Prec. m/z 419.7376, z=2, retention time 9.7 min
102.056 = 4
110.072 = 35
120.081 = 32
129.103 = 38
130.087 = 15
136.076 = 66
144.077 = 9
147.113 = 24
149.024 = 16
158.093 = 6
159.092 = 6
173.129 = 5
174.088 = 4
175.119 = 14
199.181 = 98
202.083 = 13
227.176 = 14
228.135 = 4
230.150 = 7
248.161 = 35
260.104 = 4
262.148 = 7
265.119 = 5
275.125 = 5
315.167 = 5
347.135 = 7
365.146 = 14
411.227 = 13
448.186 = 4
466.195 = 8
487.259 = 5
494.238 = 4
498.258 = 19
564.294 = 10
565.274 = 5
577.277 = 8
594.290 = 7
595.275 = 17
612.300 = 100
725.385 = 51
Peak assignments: y1 147.11, y2 248.16, y3 411.23, y4 498.26, y5 612.30, y6 725.39, b2 227.18, y1-H2O 129.10, y1-NH3 130.09, y2-H2O 230.15, y5-H2O 594.29, y5-NH3 595.28, a2 199.18, internal NS-CO 174.09, internal NS 202.08, internal IN 228.14, internal YT 265.12, internal INS 315.17, internal NSY-H2O 347.14, internal NSY 365.15, internal NSYT 466.20, imm. Y 136.08
Sequences that fit:
1) IINSYTK - toss-up
2) ILNSYTK - toss-up
I/L variants: identical fragment masses.
Measured neutral mass: 837.461 Da

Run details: The material is from Plasmodium falciparum 3D7. Experimental condition: strain: 3D7; material: gametocytes; extract: acid-extracted histones, in-gel digest. Digestion of the proteins employed trypsin. Acquired on Q Exactive Plus.